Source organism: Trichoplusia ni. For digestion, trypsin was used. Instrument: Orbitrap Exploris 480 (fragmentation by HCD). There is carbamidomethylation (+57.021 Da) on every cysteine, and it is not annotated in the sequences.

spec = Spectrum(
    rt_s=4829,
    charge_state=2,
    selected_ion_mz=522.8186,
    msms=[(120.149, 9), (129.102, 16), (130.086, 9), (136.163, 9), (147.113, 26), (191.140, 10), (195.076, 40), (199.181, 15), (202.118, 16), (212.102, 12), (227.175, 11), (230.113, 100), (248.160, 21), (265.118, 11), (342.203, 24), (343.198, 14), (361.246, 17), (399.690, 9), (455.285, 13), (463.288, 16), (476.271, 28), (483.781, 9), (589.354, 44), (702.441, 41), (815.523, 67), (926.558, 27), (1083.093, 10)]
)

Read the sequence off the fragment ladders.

The neutral mass of the precursor (m/z 522.8186, 2+) is 1043.623 Da.

y ions: C-terminus first, starting mass water plus a proton (19.018):
y1 147.113: +128.095 = K
y2 248.160: +101.047 = T
y3 361.246: +113.086 = L/I
y4 476.271: +115.025 = D
y5 589.354: +113.083 = L/I
y6 702.441: +113.087 = L/I
y7 815.523: +113.082 = L/I
Subtract the last y ion from the whole peptide (MH+): 229.11 = a mass that would fit Q + T

b ladder, read from the N-terminal end, beginning with a proton (1.007):
b2 230.113: +229.106 = a mass that would fit Q + T
b3 343.198: +113.085 = L/I

Reading, N- to C-terminus: {229.106}LLLDLTK (unresolved stretches are given as masses). Mass does not tell L from I, so L stands for either.

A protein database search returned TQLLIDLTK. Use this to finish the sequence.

229.106: TQ, 229.106 by calculation
Whole peptide: calculated 1043.623 Da, measured 1043.623.

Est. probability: 99%
Fragment matches:
129.102 y1-H2O
130.086 y1-NH3
147.113 y1
199.181 LL-CO internal
202.118 a2
212.102 b2-H2O
227.175 LL internal
230.113 b2
248.160 y2
342.203 LID internal
343.198 b3
361.246 y3
455.285 LLID internal
463.288 y8-H2O²⁺
476.271 y4
589.354 y5
702.441 y6
815.523 y7
926.558 y8-NH3